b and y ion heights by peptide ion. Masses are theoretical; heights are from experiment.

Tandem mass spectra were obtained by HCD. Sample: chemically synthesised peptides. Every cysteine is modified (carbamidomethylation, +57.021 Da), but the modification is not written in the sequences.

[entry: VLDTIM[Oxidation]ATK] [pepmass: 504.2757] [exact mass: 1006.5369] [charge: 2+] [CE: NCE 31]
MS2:
147.1128  23 "y1";
213.1598  27 "b2";
248.1605  4 "y2";
290.1622  4 "y5²⁺";
319.1976  9 "y3";
328.1867  4 "b3";
340.6860  1 "y6²⁺";
429.2344  1 "b4";
454.7415  2 "y8²⁺";
466.2330  12 "y4";
579.3171  7 "y5";
680.3647  13 "y6";
795.3917  100 "y7";
861.4387  7 "b8";
908.4758  20 "y8"

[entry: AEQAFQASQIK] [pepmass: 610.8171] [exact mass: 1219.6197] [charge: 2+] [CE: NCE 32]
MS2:
147.1128  48 "y1";
201.0870  67 "b2";
260.1969  20 "y2";
329.1456  59 "b3";
388.2554  6 "y3";
400.1827  29 "b4";
411.2294  6 "y7²⁺";
475.2875  40 "y4";
510.7773  1 "y9²⁺";
546.3246  62 "y5";
547.2511  5 "b5";
674.3832  44 "y6";
821.4516  100 "y7";
892.4887  74 "y8";
961.4374  2 "b9";
1020.5472  27 "y9"

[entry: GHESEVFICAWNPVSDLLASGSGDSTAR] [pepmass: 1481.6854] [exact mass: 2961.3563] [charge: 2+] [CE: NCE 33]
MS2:
175.1190  52 "y1";
195.0876  55 "b2";
246.1561  11 "y2";
324.1302  57 "b3";
411.1623  20 "b4";
434.2358  72 "y4";
540.2049  73 "b5";
606.2842  12 "y6";
639.2733  99 "b6";
693.3162  9 "y7";
750.3376  20 "y8";
786.3417  68 "b7";
837.3697  44 "y9";
899.4258  49 "b8";
908.4068  54 "y10";
1021.4909  24 "y11";
1059.4564  22 "b9";
1130.4935  14 "b10";
1134.5750  68 "y12";
1249.6019  18 "y13";
1316.5729  26 "b11";
1336.6339  24 "y14";
1430.6157  18 "b12";
1532.7551  100 "y16";
1646.7980  39 "y17";
1832.8773  15 "y18";
1903.9144  20 "y19"

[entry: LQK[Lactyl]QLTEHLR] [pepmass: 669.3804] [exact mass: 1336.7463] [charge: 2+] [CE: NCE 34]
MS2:
175.1190  40 "y1";
242.1499  29 "b2";
288.2030  12 "y2";
425.2619  28 "y3";
442.2660  25 "b3";
548.8091  16 "y8²⁺";
554.3045  18 "y4";
612.8384  6 "y9²⁺";
655.3522  50 "y5";
768.4363  58 "y6";
896.4948  78 "y7";
1050.5579  3 "b8";
1096.6110  100 "y8";
1224.6696  3 "y9"

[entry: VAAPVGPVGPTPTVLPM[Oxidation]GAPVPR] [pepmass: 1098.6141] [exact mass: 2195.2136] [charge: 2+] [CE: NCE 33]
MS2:
171.1128  25 "b2";
175.1190  9 "y1";
242.1499  27 "b3";
272.1717  35 "y2";
339.2027  28 "b4";
438.2711  14 "b5";
468.2929  45 "y4";
495.2926  41 "b6";
539.3300  6 "y5";
592.3453  13 "b7";
596.3515  14 "y6";
625.8499  23 "y12²⁺";
691.4138  18 "b8";
724.9001  6 "y14²⁺";
743.3868  3 "y7";
748.4352  16 "b9";
753.4109  14 "y15²⁺";
840.4396  100 "y8";
845.4880  2 "b10";
851.4714  37 "y17²⁺";
879.9822  39 "y18²⁺";
929.5164  4 "y19²⁺";
946.5356  38 "b11";
953.5237  41 "y9";
978.0428  46 "y20²⁺";
1013.5613  11 "y21²⁺";
1052.5922  13 "y10";
1153.6398  11 "y11";
1243.7045  3 "b14";
1250.6925  94 "y12";
1351.7402  10 "y13";
1356.7886  2 "b15";
1448.7930  86 "y14";
1505.8145  95 "y15";
1604.8829  10 "y16";
1701.9357  28 "y17";
1758.9572  17 "y18";
1858.0255  6 "y19";
1955.0782  2 "y20"

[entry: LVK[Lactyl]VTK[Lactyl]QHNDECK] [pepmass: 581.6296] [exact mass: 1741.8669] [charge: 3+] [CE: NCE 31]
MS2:
147.1128  97 "y1";
213.1598  93 "b2";
307.1435  4 "y2";
413.2758  100 "b3";
471.2870  1 "b7²⁺";
512.3442  6 "b4";
551.2130  4 "y4";
565.7484  1 "y8²⁺";
613.3920  4 "b5";
718.8726  4 "b11²⁺";
798.8879  6 "b12²⁺";
1436.7380  1 "b11"

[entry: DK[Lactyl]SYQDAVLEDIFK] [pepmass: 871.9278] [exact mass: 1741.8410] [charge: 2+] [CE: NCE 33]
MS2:
147.1128  100 "y1";
294.1812  18 "y2";
316.1503  54 "b2";
403.1823  33 "b3";
522.2922  14 "y4";
589.3086  12 "y10²⁺";
651.3348  10 "y5";
764.4189  11 "y6";
934.5244  13 "y8";
1049.5514  24 "y9";
1427.7053  15 "y12"

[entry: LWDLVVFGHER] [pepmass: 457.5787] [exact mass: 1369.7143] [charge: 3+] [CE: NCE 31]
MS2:
175.1190  25 "y1";
249.6246  2 "y4²⁺";
300.1707  25 "b2";
304.1616  12 "y2";
323.1588  7 "y5²⁺";
415.1976  30 "b3";
422.2272  34 "y7²⁺";
441.2205  20 "y3";
478.7693  13 "y8²⁺";
498.2419  47 "y4";
536.2827  3 "y9²⁺";
627.3501  1 "b5";
629.3224  7 "y10²⁺";
645.3104  100 "y5";
744.3787  85 "y6";
843.4471  29 "y7";
873.4869  1 "b7";
956.5312  8 "y8";
1071.5582  11 "y9"

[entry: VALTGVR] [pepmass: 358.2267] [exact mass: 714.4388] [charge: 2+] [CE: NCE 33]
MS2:
171.1128  27 "b2";
175.1190  100 "y1";
274.1874  13 "y2";
331.2088  19 "y3";
432.2565  40 "y4";
545.3406  52 "y5";
616.3777  55 "y6"